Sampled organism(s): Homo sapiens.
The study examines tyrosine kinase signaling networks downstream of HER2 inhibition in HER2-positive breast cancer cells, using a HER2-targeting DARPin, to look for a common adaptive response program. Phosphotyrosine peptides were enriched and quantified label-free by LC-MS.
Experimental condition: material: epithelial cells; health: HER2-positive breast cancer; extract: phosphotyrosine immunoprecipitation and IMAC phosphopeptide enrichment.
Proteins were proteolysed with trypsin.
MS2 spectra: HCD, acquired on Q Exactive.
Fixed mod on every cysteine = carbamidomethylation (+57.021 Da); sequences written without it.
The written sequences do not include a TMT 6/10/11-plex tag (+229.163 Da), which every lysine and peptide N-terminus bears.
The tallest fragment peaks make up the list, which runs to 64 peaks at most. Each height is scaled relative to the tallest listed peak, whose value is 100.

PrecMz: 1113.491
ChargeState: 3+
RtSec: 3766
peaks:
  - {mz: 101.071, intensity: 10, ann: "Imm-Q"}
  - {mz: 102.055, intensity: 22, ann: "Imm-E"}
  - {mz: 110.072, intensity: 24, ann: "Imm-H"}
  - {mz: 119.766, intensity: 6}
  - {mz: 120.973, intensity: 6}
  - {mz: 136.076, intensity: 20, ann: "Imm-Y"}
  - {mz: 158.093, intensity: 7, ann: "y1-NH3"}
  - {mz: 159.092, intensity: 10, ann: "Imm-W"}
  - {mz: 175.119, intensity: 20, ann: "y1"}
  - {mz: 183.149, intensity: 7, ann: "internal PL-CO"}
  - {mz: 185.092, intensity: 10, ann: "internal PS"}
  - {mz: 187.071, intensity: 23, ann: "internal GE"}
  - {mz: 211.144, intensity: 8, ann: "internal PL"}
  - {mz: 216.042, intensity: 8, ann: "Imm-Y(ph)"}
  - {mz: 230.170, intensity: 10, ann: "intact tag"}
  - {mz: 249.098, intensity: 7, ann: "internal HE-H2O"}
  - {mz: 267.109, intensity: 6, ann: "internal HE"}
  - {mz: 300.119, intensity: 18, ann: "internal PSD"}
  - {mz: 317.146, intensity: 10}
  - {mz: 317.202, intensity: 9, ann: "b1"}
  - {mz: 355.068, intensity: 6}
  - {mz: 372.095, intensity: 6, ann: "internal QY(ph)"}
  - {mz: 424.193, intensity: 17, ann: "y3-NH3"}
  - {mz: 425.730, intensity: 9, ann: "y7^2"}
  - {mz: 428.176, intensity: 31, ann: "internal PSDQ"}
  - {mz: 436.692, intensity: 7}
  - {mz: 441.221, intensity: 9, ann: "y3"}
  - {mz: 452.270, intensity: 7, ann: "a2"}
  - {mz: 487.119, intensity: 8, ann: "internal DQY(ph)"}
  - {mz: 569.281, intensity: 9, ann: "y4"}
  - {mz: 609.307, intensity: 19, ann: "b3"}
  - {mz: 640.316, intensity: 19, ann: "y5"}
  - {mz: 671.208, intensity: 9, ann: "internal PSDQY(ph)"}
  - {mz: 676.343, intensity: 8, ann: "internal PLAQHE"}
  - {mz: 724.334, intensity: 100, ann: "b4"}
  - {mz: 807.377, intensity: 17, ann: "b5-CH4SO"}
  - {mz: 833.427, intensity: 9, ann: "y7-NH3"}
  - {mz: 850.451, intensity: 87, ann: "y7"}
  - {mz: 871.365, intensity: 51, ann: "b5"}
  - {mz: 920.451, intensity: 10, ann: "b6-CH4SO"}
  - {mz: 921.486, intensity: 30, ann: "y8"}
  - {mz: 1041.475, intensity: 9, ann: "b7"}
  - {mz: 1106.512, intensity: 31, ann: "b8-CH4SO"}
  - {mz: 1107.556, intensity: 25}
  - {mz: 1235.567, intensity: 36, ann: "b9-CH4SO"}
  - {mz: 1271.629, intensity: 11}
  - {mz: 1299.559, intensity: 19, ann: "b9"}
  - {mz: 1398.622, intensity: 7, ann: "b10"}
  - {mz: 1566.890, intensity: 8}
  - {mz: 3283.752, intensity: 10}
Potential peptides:
1. SYEDM(ox)IGEEVPSDQY(ph)YWAPLAQHER [possible, 50%]
2. SYEDM(ox)IGEEVPSDQYY(ph)WAPLAQHER [unlikely, 35%]
3. SYEDM(ox)IGEEVPS(ph)DQYYWAPLAQHER [unlikely, 15%]
The peaks do not settle the modification site.
From protein: Catenin delta-1 (CTNND1, O60716)
Species: Homo sapiens